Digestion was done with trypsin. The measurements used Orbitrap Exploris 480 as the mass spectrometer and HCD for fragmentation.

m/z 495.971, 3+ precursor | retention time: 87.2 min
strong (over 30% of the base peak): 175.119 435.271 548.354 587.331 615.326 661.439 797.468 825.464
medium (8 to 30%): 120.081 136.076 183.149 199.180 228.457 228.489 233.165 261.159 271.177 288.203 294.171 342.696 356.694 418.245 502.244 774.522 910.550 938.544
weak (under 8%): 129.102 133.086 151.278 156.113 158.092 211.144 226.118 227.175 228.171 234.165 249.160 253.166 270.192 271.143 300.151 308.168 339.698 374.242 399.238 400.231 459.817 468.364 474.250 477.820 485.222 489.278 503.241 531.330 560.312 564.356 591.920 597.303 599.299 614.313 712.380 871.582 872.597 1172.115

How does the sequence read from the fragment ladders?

The neutral mass of the precursor (m/z 495.971, 3+) is 1484.891 Da.

y series | from C-terminus | start H2O + H+ (19.018):
y1 175.119: +156.101 = R
y2 288.203: +113.084 = L/I
y3 435.271: +147.068 = F
y4 548.354: +113.083 = L/I
y5 661.439: +113.085 = L/I
y6 774.522: +113.083 = L/I
y7 871.582: +97.060 = P
From: last y ion; to: whole peptide (MH+); difference: 614.32 = residues not identified by this step

The b series is read from the N-terminus and starts from a proton (1.007):
b2 270.192: +269.185 = a mass that would fit L/I + R
b3 399.238: +129.046 = E
b4 502.244: +103.006 = C
b5 615.326: +113.082 = L/I
b6 712.380: +97.054 = P
b7 825.464: +113.084 = L/I
b8 938.544: +113.080 = L/I

That gives [269.185 Da]ECLPLLLFLR; these steps do not settle the rest. Mass does not tell L from I, so L stands for either.

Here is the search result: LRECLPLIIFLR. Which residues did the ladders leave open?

269.185 = LR (calculated 269.185)
Its calculated mass is 1484.890 Da, and the precursor gives 1484.891.

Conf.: almost certain
Interpreted peaks:
  120.081 imm(F)
  158.092 y1-NH3
  175.119 y1
  183.149 internal LP-CO
  199.180 internal LI-CO
  211.144 internal LP
  227.175 internal LI
  233.165 internal IF-CO
  253.166 b2-NH3
  261.159 internal IF
  270.192 b2
  271.177 y2-NH3
  288.203 y2
  308.168 b5++
  356.694 b6++
  374.242 internal IIF
  399.238 b3
  418.245 y3-NH3
  435.271 y3
  474.250 a4
  502.244 b4
  531.330 y4-NH3
  548.354 y4
  587.331 a5
  615.326 b5
  661.439 y5
  712.380 b6
  774.522 y6
  797.468 a7
  825.464 b7
  871.582 y7
  910.550 a8
  938.544 b8